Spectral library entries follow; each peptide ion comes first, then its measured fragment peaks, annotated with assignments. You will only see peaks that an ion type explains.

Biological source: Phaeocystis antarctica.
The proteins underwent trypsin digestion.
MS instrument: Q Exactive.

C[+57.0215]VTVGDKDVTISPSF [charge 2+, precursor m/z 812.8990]
120.081 / 2038 = F immonium;
129.102 / 1357 = int VG-CO;
133.043 / 1368 = a1+;
157.097 / 4089 = int VG;
166.087 / 1200 = y1+;
167.081 / 320 = int SP-H2O;
173.128 / 844 = int VT-CO;
185.092 / 7338 = int SP;
201.123 / 838 = int VT;
232.111 / 6118 = a2+;
235.106 / 1372 = y2-H2O+;
253.117 / 4201 = y2+;
260.106 / 3139 = b2+;
272.125 / 1153 = int VGD;
332.161 / 387 = y3-H2O+;
343.143 / 2715 = b3-H2O+;
350.171 / 9999 = y3+;
361.154 / 2234 = b3+;
416.175 / 362 = int GDKD;
437.204 / 3481 = y4+;
442.211 / 1010 = b4-H2O+;
460.225 / 292 = b4+;
529.254 / 327 = b10-H2O++;
574.292 / 323 = y11-H2O++;
858.383 / 347 = b8-NH3+;
875.385 / 1265 = b8+;
974.463 / 1041 = b9+;
1057.499 / 394 = b10-H2O+;
1075.500 / 1132 = b10+;
1170.578 / 295 = b11-H2O+;
1188.583 / 352 = b11+;
1257.604 / 688 = b12-H2O+;
1275.620 / 940 = b12+;
1365.693 / 759 = y13+
Confidence in the match: 99%

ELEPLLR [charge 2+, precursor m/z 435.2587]
70.066 / 4480 = P immonium;
84.045 / 1688 = E-H2O immonium;
86.097 / 9999 = L/I immonium;
102.055 / 2863 = a1+;
112.087 / 168 = R-NH3 immonium;
129.112 / 159 = R immonium;
158.093 / 265 = y1-NH3+;
175.119 / 2612 = y1+;
215.139 / 2090 = a2+;
225.123 / 547 = b2-H2O+;
243.134 / 498 = b2+;
249.673 / 1273 = y4++;
271.176 / 166 = y2-NH3+;
288.202 / 796 = y2+;
401.286 / 558 = y3+;
481.311 / 134 = y4-NH3+;
498.339 / 2457 = y4+;
609.370 / 310 = y5-H2O+;
627.380 / 857 = y5+
Confidence in the match: 95%

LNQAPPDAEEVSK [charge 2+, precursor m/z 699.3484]
101.071 / 4609 = Q immonium;
129.102 / 1231 = y1-H2O+;
130.086 / 367 = y1-NH3+;
147.113 / 1046 = y1+;
211.108 / 788 = b2-NH3+;
228.134 / 2578 = b2+;
234.144 / 450 = y2+;
284.123 / 271 = int PDA;
297.155 / 1972 = int QAP;
310.140 / 447 = int PPD;
314.145 / 1225 = int NQA;
339.166 / 1357 = b3-NH3+;
356.193 / 3637 = b3+;
381.177 / 421 = int APPD;
399.232 / 276 = a4+;
410.201 / 410 = b4-NH3+;
427.230 / 1272 = b4+;
486.236 / 2446 = y9++;
510.215 / 412 = int PPDAE;
639.259 / 1229 = int PPDAEE;
662.335 / 762 = y6+;
690.336 / 1028 = prec-H2O++;
777.357 / 269 = y7+;
874.407 / 1240 = y8+;
953.451 / 911 = y9-H2O+;
971.466 / 9999 = y9+;
1042.497 / 1313 = y10+;
1153.539 / 305 = y11-NH3+
Confidence in the match: 99%